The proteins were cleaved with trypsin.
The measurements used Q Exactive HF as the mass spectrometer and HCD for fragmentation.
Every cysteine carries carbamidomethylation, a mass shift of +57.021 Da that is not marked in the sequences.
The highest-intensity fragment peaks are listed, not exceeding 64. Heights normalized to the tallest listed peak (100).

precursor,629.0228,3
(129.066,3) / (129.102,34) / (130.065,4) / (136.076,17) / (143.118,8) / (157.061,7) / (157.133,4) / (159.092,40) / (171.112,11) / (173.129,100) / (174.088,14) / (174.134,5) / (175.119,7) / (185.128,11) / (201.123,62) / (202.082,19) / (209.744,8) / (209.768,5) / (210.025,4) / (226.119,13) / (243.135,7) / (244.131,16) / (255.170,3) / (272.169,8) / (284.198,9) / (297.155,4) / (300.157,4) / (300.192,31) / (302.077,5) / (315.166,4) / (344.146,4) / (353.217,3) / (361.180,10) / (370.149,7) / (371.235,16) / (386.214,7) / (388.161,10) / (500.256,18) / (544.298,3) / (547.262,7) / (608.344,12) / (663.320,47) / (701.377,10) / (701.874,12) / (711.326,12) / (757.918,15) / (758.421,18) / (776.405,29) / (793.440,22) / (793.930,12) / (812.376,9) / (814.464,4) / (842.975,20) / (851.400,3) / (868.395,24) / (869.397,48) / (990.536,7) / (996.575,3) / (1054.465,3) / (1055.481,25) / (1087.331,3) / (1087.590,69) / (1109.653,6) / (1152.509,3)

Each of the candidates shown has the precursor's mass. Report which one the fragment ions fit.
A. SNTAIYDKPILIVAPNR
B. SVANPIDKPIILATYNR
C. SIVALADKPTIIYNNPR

Answer: C

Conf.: 99%
Marked peaks:
136.076 imm Y
143.118 VA-CO internal
157.133 AL-CO internal
171.112 VA internal
173.129 a2
174.134 a2 isotope
175.119 y1
185.128 AL internal
201.123 b2
244.131 DK internal
272.169 y2
284.198 IVA internal
300.157 LAD internal
300.192 b3
315.166 ADK internal
353.217 b4-H2O
386.214 y3
500.256 y4
544.298 y9^2+
608.344 y10^2+
663.320 y5
701.377 y12^2+
701.874 y12^2+ isotope
757.918 y13^2+
758.421 y13^2+ isotope
776.405 y6
793.440 y14^2+
842.975 y15^2+
990.536 y8
996.575 b10
1087.590 y9
1109.653 b11